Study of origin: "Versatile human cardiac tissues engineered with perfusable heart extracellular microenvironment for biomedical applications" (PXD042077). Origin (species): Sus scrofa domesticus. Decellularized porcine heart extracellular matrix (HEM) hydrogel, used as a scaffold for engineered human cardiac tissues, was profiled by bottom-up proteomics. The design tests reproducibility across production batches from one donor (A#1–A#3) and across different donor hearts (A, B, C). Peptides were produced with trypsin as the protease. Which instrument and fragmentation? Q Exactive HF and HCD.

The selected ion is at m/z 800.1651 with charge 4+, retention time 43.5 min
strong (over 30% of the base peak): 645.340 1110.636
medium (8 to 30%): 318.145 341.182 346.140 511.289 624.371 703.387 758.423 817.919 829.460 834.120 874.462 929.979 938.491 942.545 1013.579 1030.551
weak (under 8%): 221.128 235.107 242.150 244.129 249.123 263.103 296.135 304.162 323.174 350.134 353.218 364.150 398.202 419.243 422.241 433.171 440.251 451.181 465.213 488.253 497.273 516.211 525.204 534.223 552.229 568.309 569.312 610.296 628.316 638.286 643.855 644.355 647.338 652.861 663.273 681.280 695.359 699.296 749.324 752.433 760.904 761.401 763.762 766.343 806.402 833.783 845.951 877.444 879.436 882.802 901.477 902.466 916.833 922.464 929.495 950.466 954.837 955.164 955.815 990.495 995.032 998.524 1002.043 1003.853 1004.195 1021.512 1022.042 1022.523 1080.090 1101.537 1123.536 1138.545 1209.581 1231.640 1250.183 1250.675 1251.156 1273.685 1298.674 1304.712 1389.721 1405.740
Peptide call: TSFDTFPDKVAIQLNDTH[Carbamidomethyl]PALAIPELMR
Est. probability: 90%
Other possibilities: n/a
Elemental formula: C143H225N37O44S
Calculated monoisotopic mass: 3196.6227 Da
Error: +2.7 ppm
Share of listed intensity explained: 79%
Bonds covered: 21 of 27
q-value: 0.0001
Order not shown by the fragments: T1-S2, P7-K9, P24-E25, L26-R28
Fragment annotation: y(10) at 1110.636 | y(5) at 645.340 | y(22)+++ isotope at 834.120 | PDK internal at 341.182 | y(7) at 829.460 | y(15)++ at 874.462 | y(18)++ at 1030.551 | y(16)-NH3++ at 929.979 | y(16)++ at 938.491 | b(3)-H2O at 318.145 | y(9) at 1013.579 | y(12)++ at 703.387 | y(6) at 758.423 | y(8) at 942.545 | y(14)++ at 817.919 | PDKVAI internal at 624.371 | FDT-H2O internal at 346.140 | PDKVA internal at 511.289 | y(17)++ at 995.032 | FDT internal at 364.150 | y(22)+++ at 833.783 | PDKV internal at 440.251 | y(22)++ isotope at 1250.675 | y(5)++ at 323.174 | y(26)+++ isotope at 1004.195 | y(3) at 419.243 | b(4) at 451.181 | FD internal at 263.103 | TH[Carbamidomethyl] internal at 296.135 | b(11) at 1209.581 | y(11) at 1304.712 | y(19)++ at 1080.090 | y(5)-NH3 at 628.316 | y(23)+++ at 882.802 | y(25)+++ isotope at 955.164 | SF internal at 235.107 | y(11)++ at 652.861 | SFD internal at 350.134 | TF-CO internal at 221.128 | y(22)++ at 1250.183 | IQ internal at 242.150 | b(5)-H2O at 534.223 | b(4)-H2O at 433.171 | b(6)-H2O at 681.280 | y(11)-NH3++ at 644.355 | y(26)+++ at 1003.853 | PALA internal at 353.218 | y(11)-H2O++ at 643.855 | b(10) at 1138.545 | y(16)-H2O++ at 929.495 | NDTH[Carbamidomethyl] internal at 525.204 | FPDK internal at 488.253 | y(13)++ isotope at 761.401 | y(13)++ at 760.904 | b(5) at 552.229 | b(6) at 699.296 | y(18)-NH3++ at 1022.042 | DK internal at 244.129 | y(25)+++ at 954.837 | TF internal at 249.123